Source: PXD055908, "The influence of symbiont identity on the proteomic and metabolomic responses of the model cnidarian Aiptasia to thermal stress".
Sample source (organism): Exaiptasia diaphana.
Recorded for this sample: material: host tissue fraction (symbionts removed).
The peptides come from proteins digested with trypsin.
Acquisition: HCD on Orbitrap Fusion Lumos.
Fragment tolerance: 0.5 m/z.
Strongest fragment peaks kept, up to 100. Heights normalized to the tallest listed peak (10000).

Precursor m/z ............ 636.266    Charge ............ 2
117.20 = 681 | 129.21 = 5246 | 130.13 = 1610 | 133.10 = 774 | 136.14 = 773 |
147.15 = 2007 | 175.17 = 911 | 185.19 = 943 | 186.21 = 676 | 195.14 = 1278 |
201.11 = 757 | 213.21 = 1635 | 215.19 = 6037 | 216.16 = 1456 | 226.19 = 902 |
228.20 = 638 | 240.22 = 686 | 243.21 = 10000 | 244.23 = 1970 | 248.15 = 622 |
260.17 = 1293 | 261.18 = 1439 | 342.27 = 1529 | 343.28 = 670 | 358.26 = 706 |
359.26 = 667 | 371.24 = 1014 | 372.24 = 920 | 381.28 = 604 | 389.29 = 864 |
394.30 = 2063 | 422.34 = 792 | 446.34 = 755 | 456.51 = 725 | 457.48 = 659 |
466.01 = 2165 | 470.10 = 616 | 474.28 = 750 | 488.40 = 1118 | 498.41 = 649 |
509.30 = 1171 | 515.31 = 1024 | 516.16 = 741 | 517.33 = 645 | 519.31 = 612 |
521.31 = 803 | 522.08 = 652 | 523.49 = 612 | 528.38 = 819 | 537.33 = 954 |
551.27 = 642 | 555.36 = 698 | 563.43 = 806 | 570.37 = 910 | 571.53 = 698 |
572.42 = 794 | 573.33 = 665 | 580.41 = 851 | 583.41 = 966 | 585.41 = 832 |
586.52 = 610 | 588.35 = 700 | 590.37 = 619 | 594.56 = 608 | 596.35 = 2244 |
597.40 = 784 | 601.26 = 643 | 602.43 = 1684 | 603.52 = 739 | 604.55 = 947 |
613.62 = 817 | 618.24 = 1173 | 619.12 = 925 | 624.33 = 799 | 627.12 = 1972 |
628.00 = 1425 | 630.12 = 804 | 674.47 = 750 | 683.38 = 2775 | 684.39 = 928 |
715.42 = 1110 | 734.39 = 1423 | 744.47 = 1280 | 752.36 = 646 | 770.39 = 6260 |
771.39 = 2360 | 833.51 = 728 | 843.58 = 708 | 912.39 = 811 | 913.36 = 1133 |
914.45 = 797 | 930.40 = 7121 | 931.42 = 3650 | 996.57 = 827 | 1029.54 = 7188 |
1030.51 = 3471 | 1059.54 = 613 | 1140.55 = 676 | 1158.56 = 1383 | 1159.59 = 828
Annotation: 147.15 -> y1 | 394.30 -> y3 | 509.30 -> y4 | 596.35 -> y5 | 683.38 -> y6 | 770.39 -> y7 | 930.40 -> y8 | 466.01 -> y8++ | 1029.54 -> y9 | 515.31 -> y9++ | 1158.56 -> y10 | 243.21 -> b2 | 342.27 -> b3 | 129.21 -> y1-H2O | 752.36 -> y7-H2O | 912.39 -> y8-H2O | 913.36 -> y8-NH3 | 1140.55 -> y10-H2O | 215.19 -> a2 | 474.28 -> a4 | 597.40 -> y5 13C | 684.39 -> y6 13C | 771.39 -> y7 13C | 914.45 -> y8-NH3 13C | 931.42 -> y8 13C | 1030.51 -> y9 13C | 1159.59 -> y10 13C
Best hit: LEVC[Carbamidomethyl]SSSDC[Carbamidomethyl]SK
ID confidence: 99%
Modifications: carbamidomethylation on C4 and carbamidomethylation on C9
Chemical formula: C48H82N14O22S2
Share of listed intensity explained: 53%
Bonds covered: 9 of 10
Protein: Uncharacterized protein (A0A913XLF7)
Residues: 85-95
Species: Exaiptasia diaphana